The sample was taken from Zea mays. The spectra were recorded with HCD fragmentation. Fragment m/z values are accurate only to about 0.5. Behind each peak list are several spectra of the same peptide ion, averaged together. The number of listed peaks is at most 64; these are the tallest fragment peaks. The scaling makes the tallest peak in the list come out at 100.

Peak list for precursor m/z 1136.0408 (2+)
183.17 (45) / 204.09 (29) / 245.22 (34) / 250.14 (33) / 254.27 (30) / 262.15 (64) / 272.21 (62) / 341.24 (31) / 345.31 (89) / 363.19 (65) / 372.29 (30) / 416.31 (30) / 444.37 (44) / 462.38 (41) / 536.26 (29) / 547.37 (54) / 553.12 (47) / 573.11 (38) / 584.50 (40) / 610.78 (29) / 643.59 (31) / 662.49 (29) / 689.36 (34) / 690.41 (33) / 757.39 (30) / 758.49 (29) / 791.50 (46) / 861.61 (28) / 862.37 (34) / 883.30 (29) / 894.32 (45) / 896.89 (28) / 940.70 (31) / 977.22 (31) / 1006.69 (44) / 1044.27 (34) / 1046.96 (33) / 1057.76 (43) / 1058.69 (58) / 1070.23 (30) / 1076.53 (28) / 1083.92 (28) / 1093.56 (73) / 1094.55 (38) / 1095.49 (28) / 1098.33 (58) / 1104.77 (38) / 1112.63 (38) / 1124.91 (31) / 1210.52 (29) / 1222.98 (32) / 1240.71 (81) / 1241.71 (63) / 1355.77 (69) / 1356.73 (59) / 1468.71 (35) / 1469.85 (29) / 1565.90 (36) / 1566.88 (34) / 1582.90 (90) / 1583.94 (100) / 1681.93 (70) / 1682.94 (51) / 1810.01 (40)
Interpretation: TC[+57.0215]TVQVNLDFSSEQDMIRK
Conf.: 99%
Elemental formula: C94H155N27O34S2
Fragment assignments: 1583.94 (y13 13C); 1582.90 (y13); 345.31 (b3-H2O); 1240.71 (y10); 1093.56 (y9); 1681.93 (y14); 1355.77 (y11); 363.19 (b3); 262.15 (b2); 1241.71 (y10 13C); 1356.73 (y11 13C); 547.37 (y4 or y9²⁺); 1682.94 (y14 13C); 444.37 (b4-H2O); 1006.69 (y8); 462.38 (b4); 1810.01 (y15); 1094.55 (y9 13C); 1468.71 (y12); 689.36 (b6); 416.31 (y3); 662.49 (y5); 1469.85 (y12 13C); 1076.53 (y9-NH3 or y18-H2O²⁺)